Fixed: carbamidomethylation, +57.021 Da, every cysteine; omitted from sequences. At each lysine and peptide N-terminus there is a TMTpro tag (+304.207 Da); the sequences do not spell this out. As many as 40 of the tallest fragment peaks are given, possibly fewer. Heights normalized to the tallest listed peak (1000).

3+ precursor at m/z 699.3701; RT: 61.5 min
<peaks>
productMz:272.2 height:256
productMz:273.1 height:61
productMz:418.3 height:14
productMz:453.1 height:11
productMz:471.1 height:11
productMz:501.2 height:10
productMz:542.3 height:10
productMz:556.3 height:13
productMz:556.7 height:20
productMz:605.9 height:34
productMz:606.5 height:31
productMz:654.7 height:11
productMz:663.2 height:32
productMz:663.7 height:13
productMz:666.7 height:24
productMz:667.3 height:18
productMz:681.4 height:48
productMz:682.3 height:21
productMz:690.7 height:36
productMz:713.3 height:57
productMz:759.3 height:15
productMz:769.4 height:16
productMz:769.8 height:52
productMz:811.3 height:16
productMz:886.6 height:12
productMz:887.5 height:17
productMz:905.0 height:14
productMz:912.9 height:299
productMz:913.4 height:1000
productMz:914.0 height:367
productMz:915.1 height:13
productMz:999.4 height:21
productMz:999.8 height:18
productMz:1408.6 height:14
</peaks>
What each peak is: [(272.2, "y2"), (418.3, "b1"), (556.7, "b7++"), (663.2, "b9++"), (713.3, "b10++"), (769.8, "b11++"), (913.4, "b14++")]
Best hit: LPEDQSHVDVLTADPR
Probability: 0.99
PTMs: only the fixed ones; Error: +0.7 ppm; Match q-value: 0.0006

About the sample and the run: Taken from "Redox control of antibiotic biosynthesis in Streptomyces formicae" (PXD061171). Species: Streptomyces formicae. Conditions of this sample: material: whole-cell biomass; medium: SFM agar; time: 5 days growth. Proteins were cut into peptides with trypsin. Fragmentation: CID; instrument: Orbitrap Eclipse. MS2 resolution: low (0.5 m/z tolerance).